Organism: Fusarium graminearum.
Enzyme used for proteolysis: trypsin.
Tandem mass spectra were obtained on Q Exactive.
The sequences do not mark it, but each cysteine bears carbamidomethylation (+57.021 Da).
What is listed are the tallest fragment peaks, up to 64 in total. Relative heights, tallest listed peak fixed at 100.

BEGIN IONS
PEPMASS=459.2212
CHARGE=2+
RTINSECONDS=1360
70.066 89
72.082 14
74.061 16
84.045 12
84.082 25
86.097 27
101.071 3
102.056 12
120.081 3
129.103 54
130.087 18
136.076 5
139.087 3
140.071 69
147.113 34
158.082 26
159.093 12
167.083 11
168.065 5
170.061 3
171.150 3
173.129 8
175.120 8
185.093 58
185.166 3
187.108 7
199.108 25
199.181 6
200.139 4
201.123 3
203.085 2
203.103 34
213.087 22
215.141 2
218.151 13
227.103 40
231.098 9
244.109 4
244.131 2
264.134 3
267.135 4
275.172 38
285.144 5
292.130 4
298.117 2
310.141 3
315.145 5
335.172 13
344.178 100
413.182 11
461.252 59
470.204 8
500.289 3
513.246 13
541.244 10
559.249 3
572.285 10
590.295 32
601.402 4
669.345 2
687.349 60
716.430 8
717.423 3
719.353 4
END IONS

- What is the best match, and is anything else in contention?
  1. ETPEWGAK (near certain)

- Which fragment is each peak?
    147.113 y_1
  218.151 y_2
  275.172 y_3
  461.252 y_4
  590.295 y_5
  687.349 y_6
  344.178 y_6²⁺
  231.098 b_2
  129.103 y_1-H2O
  130.087 y_1-NH3
  200.139 y_2-H2O
  201.123 y_2-NH3
  572.285 y_5-H2O
  335.172 y_6-H2O²⁺
  213.087 b_2-H2O
  310.141 b_3-H2O
  102.056 a_1
  203.103 a_2
  199.108 int TP
  227.103 int PE
  244.109 int WG
  315.145 int WGA
  413.182 int PEW
  470.204 int PEWG
  541.244 int PEWGA
  70.066 immonium P
  74.061 immonium T
  84.045 immonium E-H2O
  84.082 immonium K-NH3
  159.093 immonium W

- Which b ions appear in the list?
  b2.